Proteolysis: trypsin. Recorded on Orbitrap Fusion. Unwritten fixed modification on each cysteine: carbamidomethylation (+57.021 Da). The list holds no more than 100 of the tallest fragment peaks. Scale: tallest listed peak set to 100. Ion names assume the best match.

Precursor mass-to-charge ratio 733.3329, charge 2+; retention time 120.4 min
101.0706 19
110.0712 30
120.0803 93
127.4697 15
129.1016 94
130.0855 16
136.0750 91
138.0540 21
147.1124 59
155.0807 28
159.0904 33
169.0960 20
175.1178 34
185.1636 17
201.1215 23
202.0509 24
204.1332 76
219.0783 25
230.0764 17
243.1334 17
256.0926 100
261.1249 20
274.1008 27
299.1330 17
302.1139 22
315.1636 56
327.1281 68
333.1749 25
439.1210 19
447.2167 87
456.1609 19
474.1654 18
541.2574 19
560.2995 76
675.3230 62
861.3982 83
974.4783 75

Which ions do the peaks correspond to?
y1 +K at 147.1124, y2 +G at 204.1332, y3 +E at 333.1749, y4 +N at 447.2167, y5 +L at 560.2995, y6 +D at 675.3230, y7 +W at 861.3982, y8 +L at 974.4783, b3 +DGT at 274.1008, y1-H2O at 129.1016, y1-NH3 at 130.0855, y3-H2O at 315.1636, b3-H2O at 256.0926, b4-H2O at 327.1281, b5-H2O at 474.1654, b6-CH4SO at 541.2574, internal AM(ox) at 219.0783, internal M(ox)L at 261.1249, internal WD at 302.1139, imm(W) at 159.0904

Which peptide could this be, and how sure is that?
- DGTAM(ox)LWDLNEGK, very high, 99%

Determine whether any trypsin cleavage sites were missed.
Missed cleavages: none.